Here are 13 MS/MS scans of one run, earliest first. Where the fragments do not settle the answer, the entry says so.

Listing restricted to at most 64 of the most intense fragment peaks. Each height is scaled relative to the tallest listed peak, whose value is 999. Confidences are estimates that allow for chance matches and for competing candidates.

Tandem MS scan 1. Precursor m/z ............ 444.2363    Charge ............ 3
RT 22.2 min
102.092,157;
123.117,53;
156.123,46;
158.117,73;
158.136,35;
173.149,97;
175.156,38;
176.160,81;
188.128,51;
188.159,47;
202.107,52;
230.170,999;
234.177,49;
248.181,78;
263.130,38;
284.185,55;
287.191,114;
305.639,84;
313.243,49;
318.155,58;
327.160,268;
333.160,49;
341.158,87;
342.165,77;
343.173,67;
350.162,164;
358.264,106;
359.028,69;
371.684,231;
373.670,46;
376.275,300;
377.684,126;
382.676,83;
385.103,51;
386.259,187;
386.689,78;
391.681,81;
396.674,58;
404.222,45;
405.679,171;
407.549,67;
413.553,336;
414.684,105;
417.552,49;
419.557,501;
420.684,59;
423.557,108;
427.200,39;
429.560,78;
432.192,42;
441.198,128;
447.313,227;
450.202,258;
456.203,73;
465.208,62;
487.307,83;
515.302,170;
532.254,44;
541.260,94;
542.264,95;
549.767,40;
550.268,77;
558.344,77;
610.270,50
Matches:
1. [+229.1629]-TVESAEAK[+229.1629] plus a calcium ion in place of two protons (+37.947 Da), site not determined [40%]
Annotation:
ion	m/z
cleaved tag	230.17
y4++	343.17
y1-H2O	358.26
y1	376.28
y5-H2O++	377.68
y5++	386.69
y2	447.31

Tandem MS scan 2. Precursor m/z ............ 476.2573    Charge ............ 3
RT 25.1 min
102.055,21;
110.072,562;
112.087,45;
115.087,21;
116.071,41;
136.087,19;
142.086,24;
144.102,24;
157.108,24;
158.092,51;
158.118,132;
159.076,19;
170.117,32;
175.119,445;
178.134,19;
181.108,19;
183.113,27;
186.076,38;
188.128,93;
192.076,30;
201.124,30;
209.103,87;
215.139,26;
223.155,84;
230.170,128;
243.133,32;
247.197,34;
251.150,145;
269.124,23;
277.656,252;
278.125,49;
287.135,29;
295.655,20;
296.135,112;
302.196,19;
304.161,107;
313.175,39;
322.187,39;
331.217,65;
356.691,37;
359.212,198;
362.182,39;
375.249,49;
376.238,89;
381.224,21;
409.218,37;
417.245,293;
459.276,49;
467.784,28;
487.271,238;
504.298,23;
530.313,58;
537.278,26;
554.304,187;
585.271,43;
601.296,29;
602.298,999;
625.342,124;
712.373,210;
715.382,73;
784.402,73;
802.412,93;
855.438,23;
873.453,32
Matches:
1. [+229.1629]-EQDLSAHLER [75%]
Annotation:
ion	m/z
imm. E	102.06
imm. H	110.07
imm. R-NH3	112.09
y1-H2O	157.11
y1-NH3	158.09
internal SA	159.08
y1	175.12
internal AH-CO	181.11
internal LS-H2O	183.11
internal LS	201.12
internal AH	209.10
internal LE-CO	215.14
internal HL-CO	223.16
cleaved tag	230.17
internal LE	243.13
internal HL	251.15
y4++	277.66
internal SAH-H2O	278.13
y2-NH3	287.14
internal SAH	296.14
y2	304.16
y5++	313.18
internal AHL	322.19
a1	331.22
y6++	356.69
b1	359.21
internal LSAH	409.22
y3	417.25
a2	459.28
b2	487.27
y4-NH3	537.28
y4	554.30
b3-NH3	585.27
b3	602.30
y5	625.34
y6	712.37
b4	715.38
b5-H2O	784.40
b5	802.41
b6-H2O	855.44
b6	873.45

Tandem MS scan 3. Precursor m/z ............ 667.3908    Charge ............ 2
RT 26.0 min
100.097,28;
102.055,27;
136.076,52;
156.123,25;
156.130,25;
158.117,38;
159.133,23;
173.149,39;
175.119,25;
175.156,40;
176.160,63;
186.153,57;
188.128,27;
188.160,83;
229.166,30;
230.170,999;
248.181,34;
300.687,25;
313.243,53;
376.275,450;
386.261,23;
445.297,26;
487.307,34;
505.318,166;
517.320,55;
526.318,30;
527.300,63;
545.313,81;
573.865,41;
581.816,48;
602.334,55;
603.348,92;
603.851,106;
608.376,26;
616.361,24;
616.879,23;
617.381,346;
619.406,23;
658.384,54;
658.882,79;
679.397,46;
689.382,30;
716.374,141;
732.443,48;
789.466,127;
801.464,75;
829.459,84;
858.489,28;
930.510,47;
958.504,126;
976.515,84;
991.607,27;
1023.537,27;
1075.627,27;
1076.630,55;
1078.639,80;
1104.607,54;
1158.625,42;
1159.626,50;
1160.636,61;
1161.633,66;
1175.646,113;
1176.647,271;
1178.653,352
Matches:
1. [+229.1629]-SK[+100.0160]GNLEK[+229.1629] [90%]
Annotation:
ion	m/z
imm. E	102.06
cleaved tag	230.17
y1	376.28
y2-H2O	487.31
y2	505.32
a2	517.32
b2-H2O	527.30
b2	545.31
b3	602.33
parent-H2O++	658.38
parent-NH3++	658.88
b4	716.37
y4	732.44
y5	789.47
a5	801.46
b5	829.46
a6	930.51
b6	958.50

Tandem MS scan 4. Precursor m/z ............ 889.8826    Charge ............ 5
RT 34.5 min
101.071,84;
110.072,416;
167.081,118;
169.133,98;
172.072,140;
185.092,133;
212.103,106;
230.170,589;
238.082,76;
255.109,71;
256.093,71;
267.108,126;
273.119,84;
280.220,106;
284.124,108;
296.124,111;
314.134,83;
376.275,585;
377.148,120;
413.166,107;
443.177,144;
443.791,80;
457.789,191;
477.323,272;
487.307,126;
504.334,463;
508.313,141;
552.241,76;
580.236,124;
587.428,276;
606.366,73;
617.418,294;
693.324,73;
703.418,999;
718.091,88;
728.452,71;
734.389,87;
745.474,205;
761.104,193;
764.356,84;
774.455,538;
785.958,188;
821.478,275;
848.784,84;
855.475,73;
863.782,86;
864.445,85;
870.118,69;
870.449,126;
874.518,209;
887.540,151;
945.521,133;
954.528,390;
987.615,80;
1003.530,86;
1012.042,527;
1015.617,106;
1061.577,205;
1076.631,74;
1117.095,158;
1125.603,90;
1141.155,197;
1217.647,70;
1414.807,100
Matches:
1. [+229.1629]-K[+229.1629]PTETPPVK[+229.1629]ETQQEPGEESPVPSEEHLAPETK[+229.1629] at M+3 [90%]
Annotation:
ion	m/z
imm. Q	101.07
imm. H	110.07
cleaved tag	230.17
internal EPG	284.12
internal ESP-H2O	296.12
internal ESP	314.13
y1	376.28
internal EPGE	413.17
internal EESP	443.18
b4++	457.79
y2	477.32
b5++	508.31
internal PSEEH	580.24
b1	587.43
y3	606.37
internal PSEEHL	693.32
y4	703.42
b13+++	718.09
b14+++	761.10
y5	774.46
b17+++	855.48
y6	887.54
b5	1015.62
b13++	1076.63
b14++	1141.16

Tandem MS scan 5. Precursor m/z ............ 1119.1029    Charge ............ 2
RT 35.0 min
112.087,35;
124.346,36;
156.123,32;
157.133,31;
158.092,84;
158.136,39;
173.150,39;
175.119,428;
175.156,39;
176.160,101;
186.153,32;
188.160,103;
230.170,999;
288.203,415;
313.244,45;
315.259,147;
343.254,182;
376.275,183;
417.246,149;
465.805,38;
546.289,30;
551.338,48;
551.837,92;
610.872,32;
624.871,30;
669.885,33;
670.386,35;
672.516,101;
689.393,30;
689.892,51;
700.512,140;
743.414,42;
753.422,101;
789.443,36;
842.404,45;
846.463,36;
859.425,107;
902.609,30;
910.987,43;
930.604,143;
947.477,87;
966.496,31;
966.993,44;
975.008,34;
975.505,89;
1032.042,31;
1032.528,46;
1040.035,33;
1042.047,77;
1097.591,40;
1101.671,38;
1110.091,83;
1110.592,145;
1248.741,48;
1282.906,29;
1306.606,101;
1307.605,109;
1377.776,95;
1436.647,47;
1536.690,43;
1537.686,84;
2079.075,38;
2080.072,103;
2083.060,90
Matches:
1. [+229.1629]-IK[+229.1629]TEGNFEQANEELR at M+1 [99%]
Annotation:
ion	m/z
imm. R-NH3	112.09
y1-NH3	158.09
y1	175.12
cleaved tag	230.17
y2	288.20
a1	315.26
b1	343.25
y3	417.25
y4	546.29
b7++	624.87
a2	672.52
b8++	689.39
b8++ iso1	689.89
b2	700.51
b9++	753.42
y7-NH3	842.40
y7	859.43
a4	902.61
b4	930.60
y14++	947.48
b13-NH3++	966.50
b13-NH3++ iso1	966.99
b13++	975.01
b13++ iso1	975.51
b6	1101.67
parent-NH3++	1110.09
parent-NH3++ iso1	1110.59
b7	1248.74
y11	1306.61
y11 iso1	1307.61
b8	1377.78
y13	1536.69
y13 iso1	1537.69

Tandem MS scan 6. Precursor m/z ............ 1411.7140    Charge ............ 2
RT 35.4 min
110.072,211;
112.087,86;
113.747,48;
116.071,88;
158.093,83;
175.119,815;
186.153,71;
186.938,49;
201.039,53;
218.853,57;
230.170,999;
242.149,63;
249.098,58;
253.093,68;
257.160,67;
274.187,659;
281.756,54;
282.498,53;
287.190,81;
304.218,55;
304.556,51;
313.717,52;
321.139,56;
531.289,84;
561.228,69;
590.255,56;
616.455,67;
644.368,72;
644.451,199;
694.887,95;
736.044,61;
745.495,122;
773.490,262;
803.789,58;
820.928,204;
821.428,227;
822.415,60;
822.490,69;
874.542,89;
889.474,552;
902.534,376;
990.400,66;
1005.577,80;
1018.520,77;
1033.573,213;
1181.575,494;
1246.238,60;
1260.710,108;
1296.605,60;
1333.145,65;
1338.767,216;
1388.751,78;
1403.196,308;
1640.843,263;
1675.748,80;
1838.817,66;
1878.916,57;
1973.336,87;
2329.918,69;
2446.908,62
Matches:
1. [+229.1629]-GK[+229.1629]EEMLNQHDYESASLQEVR at M+1 [99%]
Annotation:
ion	m/z
imm. H	110.07
imm. R-NH3	112.09
y1-NH3	158.09
y1	175.12
cleaved tag	230.17
internal LQ	242.15
internal HD	253.09
y2-NH3	257.16
y2	274.19
b1	287.19
y4	531.29
a2	616.46
y5	644.37
b2	644.45
a3	745.50
b3	773.49
b10++	820.93
b10++ iso1	821.43
a4	874.54
y8	889.47
b4	902.53
a5	1005.58
y9	1018.52
b5	1033.57
y10	1181.58
b7	1260.71
y11	1296.61
b8	1388.75
b10	1640.84
y14	1675.75

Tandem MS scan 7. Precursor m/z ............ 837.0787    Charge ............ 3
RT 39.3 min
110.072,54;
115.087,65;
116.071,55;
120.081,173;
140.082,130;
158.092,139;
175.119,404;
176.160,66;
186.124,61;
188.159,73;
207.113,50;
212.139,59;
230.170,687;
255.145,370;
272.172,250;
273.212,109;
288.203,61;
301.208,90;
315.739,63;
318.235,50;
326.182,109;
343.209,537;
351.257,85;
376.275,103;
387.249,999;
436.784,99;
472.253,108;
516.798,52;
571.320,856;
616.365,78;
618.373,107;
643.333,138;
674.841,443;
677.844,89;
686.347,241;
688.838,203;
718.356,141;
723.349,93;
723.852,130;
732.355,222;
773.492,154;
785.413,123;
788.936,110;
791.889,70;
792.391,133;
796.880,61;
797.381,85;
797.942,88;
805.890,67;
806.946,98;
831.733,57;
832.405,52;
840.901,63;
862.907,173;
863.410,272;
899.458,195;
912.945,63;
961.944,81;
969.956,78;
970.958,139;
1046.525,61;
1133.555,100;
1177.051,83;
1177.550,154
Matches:
1. [+229.1629]-AK[+229.1629]DVC[+57.0215]D[-18.0106]SC[+57.0215]SFNVDVEAPR [65%]
2. [+229.1629]-AK[+229.1629]DVC[+57.0215]DS[-18.0106]C[+57.0215]SFNVDVEAPR [25%]
The doubt is over which residue is modified.
Annotation (first sequence):
ion	m/z
imm. F	120.08
y1-NH3	158.09
y1	175.12
cleaved tag	230.17
y2-NH3	255.15
y2	272.17
a1	273.21
b1	301.21
y3-NH3	326.18
y3	343.21
b3++	387.25
b4++	436.78
y4	472.25
b5++	516.80
y5	571.32
y6	686.35
b8++	688.84
b9-H2O++	723.35
b9-H2O++ iso1	723.85
b9++	732.36
b3	773.49
y7	785.41
b10-H2O++	796.88
b10-NH3++	797.38
b10++	805.89
b11++	862.91
b11++ iso1	863.41
y8	899.46
b13++	969.96
y9	1046.53
y10	1133.56

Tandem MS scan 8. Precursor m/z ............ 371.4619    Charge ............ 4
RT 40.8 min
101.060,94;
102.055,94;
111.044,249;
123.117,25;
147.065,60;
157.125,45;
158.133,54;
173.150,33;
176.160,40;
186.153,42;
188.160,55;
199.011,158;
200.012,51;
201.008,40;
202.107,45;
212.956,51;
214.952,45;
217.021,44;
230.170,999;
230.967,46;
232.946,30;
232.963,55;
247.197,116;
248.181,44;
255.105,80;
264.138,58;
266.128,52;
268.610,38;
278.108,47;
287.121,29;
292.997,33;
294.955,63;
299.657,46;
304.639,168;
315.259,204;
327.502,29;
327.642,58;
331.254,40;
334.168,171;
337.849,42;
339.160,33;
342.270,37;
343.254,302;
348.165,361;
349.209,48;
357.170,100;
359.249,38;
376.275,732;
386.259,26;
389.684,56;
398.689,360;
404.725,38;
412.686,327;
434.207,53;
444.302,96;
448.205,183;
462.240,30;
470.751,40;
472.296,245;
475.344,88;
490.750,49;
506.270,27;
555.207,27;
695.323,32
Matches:
1. [+229.1629]-IEANEALVK[+229.1629] and a calcium ion in place of two protons (+37.947 Da), position not fixed by the fragments [90%]
Annotation:
ion	m/z
imm. E	102.06
cleaved tag	230.17
a1	315.26
b1	343.25
y1-NH3	359.25
y1	376.28
y5-H2O++	404.73
a2	444.30
y6-NH3++	462.24
y6++	470.75
b2	472.30
y2	475.34
y7++	506.27

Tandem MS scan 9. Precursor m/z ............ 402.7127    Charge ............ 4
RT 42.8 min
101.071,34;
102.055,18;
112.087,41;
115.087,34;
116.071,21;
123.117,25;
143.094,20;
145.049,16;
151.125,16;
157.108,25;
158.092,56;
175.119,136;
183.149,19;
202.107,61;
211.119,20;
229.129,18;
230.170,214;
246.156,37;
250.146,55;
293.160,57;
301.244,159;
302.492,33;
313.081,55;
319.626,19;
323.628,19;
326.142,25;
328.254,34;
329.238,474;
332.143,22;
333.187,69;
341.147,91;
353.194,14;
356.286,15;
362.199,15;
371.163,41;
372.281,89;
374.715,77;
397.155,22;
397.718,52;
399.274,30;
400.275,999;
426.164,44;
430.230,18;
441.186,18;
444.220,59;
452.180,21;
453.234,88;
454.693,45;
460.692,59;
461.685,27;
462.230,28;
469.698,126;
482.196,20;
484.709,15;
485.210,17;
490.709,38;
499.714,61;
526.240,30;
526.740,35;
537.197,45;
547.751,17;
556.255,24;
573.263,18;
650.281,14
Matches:
1. [+229.1629]-VAPLGAELQESAR + a calcium ion in place of two protons (+37.947 Da) (site open) [90%]
Annotation:
ion	m/z
imm. Q	101.07
imm. E	102.06
imm. R-NH3	112.09
y1-H2O	157.11
y1-NH3	158.09
y1	175.12
y2-NH3	229.13
cleaved tag	230.17
y2	246.16
a1	301.24
b1	329.24
y3	333.19
y6++	371.16
a2	372.28
b2	400.28
y9-H2O++	490.71
y9++	499.71
y10++	556.26

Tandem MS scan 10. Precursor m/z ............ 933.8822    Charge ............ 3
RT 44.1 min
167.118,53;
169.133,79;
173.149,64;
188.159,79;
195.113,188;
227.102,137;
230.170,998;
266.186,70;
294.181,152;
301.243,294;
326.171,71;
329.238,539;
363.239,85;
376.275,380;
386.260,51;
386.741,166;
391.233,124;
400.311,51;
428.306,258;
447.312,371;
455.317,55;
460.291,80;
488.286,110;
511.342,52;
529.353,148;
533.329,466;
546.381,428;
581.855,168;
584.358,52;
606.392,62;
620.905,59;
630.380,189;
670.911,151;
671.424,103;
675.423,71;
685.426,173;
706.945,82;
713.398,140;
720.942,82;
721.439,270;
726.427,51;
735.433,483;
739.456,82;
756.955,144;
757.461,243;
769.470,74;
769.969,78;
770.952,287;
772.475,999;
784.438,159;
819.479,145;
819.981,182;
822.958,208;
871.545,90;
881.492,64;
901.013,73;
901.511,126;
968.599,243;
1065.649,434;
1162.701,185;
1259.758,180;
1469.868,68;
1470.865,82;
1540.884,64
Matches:
1. [+229.1629]-VVTK[+100.0160]PK[+229.1629]EEAPPPPVPEVAK[+229.1629] [90%]
Annotation:
ion	m/z
internal PP-CO	167.12
internal PP	195.11
internal PE	227.10
cleaved tag	230.17
internal PPV	294.18
a1	301.24
internal K[+100.0160]P	326.17
b1	329.24
y1	376.28
y5++	386.74
internal PPPV	391.23
a2	400.31
b2	428.31
y2	447.31
internal PK[+229.1629]	455.32
internal PPPPV	488.29
b3-H2O	511.34
b3	529.35
y8++	533.33
y3	546.38
y9++	581.86
internal PK[+229.1629]E	584.36
b6++	606.39
y10++	630.38
b7++	670.91
y4	675.42
internal PK[+229.1629]EE	713.40
b8-H2O++	726.43
b8++	735.43
b4-H2O	739.46
b4	757.46
b9++	770.95
y5	772.48
internal PK[+229.1629]EEA	784.44
b10++	819.48
b10++ iso1	819.98
y6	871.55
internal PK[+229.1629]EEAP	881.49
y7	968.60
y8	1065.65
y9	1162.70
y10	1259.76
b8	1469.87
b8 iso1	1470.87
b9	1540.88

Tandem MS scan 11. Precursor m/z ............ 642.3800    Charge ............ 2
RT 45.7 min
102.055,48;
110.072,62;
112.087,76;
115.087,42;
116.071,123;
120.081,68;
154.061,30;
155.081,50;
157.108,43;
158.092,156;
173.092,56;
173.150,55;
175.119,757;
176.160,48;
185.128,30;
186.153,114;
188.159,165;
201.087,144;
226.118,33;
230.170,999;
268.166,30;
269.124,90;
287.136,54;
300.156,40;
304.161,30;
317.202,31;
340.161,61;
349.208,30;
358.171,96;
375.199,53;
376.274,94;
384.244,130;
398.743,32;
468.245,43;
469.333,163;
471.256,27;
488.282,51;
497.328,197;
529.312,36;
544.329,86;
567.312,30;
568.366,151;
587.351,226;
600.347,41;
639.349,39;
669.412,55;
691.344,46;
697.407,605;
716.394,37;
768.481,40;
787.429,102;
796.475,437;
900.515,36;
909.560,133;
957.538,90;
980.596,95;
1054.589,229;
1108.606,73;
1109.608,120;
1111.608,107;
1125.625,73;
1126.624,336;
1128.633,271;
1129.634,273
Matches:
1. [+229.1629]-PGLAEVIAER [99%]
Annotation:
ion	m/z
imm. E	102.06
imm. R-NH3	112.09
y1-H2O	157.11
y1-NH3	158.09
internal AE-CO	173.09
y1	175.12
internal LA	185.13
internal AE	201.09
cleaved tag	230.17
y2-NH3	287.14
internal AEV	300.16
y2	304.16
y3-NH3	358.17
y3	375.20
b2	384.24
a3	469.33
y4-NH3	471.26
y4	488.28
b3	497.33
b4	568.37
y5	587.35
a5	669.41
b5	697.41
y6	716.39
a6	768.48
y7	787.43
b6	796.48
y8	900.52
b7	909.56
y9	957.54
b8	980.60

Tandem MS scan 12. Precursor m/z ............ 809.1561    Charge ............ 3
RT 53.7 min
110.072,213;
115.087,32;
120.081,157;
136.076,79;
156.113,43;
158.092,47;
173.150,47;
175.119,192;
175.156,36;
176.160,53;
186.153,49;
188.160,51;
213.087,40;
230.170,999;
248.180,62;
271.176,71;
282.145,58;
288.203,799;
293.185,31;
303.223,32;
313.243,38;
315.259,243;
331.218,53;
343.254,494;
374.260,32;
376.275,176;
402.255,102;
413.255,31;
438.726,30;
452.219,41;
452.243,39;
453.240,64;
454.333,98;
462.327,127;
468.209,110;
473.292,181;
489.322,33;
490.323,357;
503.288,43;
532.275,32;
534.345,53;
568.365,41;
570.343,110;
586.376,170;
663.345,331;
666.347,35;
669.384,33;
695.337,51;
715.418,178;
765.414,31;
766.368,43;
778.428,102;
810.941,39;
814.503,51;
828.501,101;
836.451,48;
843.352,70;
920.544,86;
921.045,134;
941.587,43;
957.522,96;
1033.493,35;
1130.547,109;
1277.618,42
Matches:
1. [+229.1629]-TAAIEIITLDK[+229.1629]PDPP[+15.9949]K[+229.1629] [70%]
Annotation:
ion	m/z
cleaved tag	230.17
a1	303.22
b1	331.22
a2	374.26
y1	376.28
b2	402.26
b3	473.29
y2	489.32
b4-H2O	568.37
b4	586.38
b5	715.42
b11++	814.50
b6	828.50
b13++	920.54
b13++ iso1	921.05
b7	941.59

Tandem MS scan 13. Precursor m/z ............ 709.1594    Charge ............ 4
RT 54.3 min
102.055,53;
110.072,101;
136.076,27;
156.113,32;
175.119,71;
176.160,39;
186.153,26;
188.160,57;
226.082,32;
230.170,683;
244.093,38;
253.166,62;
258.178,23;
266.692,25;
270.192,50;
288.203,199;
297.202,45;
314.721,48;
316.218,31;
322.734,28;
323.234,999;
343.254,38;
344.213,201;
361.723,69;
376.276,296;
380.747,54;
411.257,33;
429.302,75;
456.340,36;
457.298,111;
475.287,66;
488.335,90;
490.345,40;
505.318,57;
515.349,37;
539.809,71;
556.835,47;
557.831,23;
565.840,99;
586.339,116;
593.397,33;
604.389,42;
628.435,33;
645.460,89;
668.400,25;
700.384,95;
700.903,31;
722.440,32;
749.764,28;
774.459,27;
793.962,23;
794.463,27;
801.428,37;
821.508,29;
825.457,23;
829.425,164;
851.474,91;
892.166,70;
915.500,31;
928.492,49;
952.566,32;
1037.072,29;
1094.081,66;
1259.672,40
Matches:
1. [+229.1629]-NIENEVSTLK[+229.1629]DQLEDLRK[+229.1629] at M+2 [99%]
Annotation:
ion	m/z
imm. E	102.06
internal EN-H2O	226.08
cleaved tag	230.17
internal EN	244.09
y2-NH3++	258.18
y2++	266.69
internal LR	270.19
y3-NH3++	314.72
a1	316.22
y3++	323.23
b1	344.21
y1	376.28
y4++	380.75
a2	429.30
b2	457.30
y2-NH3	515.35
y7-H2O++	556.84
y7++	565.84
b3	586.34
y3-NH3	628.44
y3	645.46
y13+++	668.40
b4	700.38
b10++	793.96
b10++ iso1	794.46
a5	801.43
b5	829.43
b11++	851.47
b12++	915.50
b6	928.49
y12++	952.57
b15++	1094.08

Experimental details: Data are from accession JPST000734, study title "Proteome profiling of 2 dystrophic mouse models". Source organism: Mus musculus. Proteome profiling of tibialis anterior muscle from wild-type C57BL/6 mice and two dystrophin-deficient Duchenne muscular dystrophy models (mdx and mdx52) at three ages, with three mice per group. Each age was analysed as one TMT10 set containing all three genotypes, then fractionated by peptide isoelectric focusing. The sample: strain: C57BL/6 background; material: tibialis anterior muscle; health: mixed: healthy and Duchenne muscular dystrophy models; multiplexed genotypes: wild type, mdx, mdx52 (3 mice each); fraction: IEF fraction 51. Proteolysis: trypsin. The instrument was Q Exactive, and the fragmentation method was HCD.